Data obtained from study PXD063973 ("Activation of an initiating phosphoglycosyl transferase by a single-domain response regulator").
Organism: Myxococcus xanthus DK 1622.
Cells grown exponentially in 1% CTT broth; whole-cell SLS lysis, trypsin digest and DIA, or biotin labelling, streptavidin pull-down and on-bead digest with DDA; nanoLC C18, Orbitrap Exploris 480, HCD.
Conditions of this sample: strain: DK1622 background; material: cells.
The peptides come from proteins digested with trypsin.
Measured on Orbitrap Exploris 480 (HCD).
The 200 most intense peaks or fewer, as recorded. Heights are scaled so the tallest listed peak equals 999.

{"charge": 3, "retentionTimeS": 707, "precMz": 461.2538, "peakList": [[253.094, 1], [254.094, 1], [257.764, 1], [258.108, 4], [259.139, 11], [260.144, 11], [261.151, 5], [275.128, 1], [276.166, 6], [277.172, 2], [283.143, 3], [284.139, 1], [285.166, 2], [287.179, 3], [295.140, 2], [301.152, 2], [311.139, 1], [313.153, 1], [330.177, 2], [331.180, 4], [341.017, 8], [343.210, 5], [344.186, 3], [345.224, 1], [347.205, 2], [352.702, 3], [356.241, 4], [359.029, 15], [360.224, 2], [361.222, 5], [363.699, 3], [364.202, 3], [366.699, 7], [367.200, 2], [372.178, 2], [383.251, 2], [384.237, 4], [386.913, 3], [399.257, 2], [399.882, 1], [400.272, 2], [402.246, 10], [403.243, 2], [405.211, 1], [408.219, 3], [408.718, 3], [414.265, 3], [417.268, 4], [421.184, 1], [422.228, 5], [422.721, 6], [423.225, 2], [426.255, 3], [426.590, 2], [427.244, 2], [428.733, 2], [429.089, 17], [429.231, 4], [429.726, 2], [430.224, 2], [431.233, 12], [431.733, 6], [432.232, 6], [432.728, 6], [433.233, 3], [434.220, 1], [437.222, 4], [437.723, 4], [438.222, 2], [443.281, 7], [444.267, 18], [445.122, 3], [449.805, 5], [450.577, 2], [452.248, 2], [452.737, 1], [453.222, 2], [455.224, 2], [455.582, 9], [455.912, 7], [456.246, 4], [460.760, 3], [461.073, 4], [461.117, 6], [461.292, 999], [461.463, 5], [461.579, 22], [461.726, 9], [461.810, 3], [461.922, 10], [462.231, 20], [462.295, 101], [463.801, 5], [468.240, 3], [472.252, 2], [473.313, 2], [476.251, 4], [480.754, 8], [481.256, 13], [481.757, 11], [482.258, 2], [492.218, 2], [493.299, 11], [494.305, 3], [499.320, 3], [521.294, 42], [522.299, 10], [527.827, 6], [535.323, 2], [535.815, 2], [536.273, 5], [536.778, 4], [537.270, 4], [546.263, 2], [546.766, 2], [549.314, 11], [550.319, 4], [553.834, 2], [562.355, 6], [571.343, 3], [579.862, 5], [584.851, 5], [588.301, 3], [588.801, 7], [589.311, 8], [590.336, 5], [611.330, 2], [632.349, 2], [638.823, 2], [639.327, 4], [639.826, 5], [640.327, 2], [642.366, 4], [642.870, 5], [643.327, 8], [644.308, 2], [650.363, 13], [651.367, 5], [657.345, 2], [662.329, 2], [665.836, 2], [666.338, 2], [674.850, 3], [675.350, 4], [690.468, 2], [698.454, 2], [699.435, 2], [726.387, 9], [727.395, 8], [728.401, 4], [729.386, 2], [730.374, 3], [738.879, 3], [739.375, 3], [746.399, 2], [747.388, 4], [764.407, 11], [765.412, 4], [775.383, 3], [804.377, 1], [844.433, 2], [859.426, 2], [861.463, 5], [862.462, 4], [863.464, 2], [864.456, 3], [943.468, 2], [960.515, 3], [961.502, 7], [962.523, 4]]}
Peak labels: 345.224 [y3] | 402.246 [y4] | 549.314 [y5] | 650.363 [y6] | 764.407 [y7] | 861.463 [y8] | 431.233 [y8^2+] | 285.166 [b2] | 384.237 [b3] | 521.294 [b4] | 261.151 [b4^2+] | 366.699 [b6^2+] | 632.349 [y6-18] | 746.399 [y7-18] | 844.433 [y8-17] | 422.228 [y8-18^2+] | 422.721 [y8-17^2+] | 408.219 [b7-18^2+] | 356.241 [a3] | 493.299 [a4] | 455.582 [precursor-17^3+] | 295.140 [internal PNT-18] | 313.153 [internal PNT] | 405.211 [internal TFGV] | 367.200 [b6^2+ iso1] | 408.718 [b7-18^2+ iso1] | 423.225 [y8-17^2+ iso1] | 431.733 [y8^2+ iso1] | 432.232 [y8^2+ iso2] | 455.912 [precursor-17^3+ iso1] | 456.246 [precursor-17^3+ iso2] | 494.305 [a4 iso1] | 522.299 [b4 iso1] | 550.319 [y5 iso1] | 651.367 [y6 iso1] | 765.412 [y7 iso1] | 862.462 [y8 iso1] | 863.464 [y8 iso2]
ID: RQVHPNTFGVAR
Confidence: 0.99
Other candidates: none
Elemental formula: C60H96N22O16 | Calculated mass: 1380.7375 Da | Matched intensity: 12% | Bonds covered: 8 of 11 | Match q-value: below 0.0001 | Taxon: Myxococcus xanthus | Residues whose order the peaks leave open: R1-Q2, V10-R12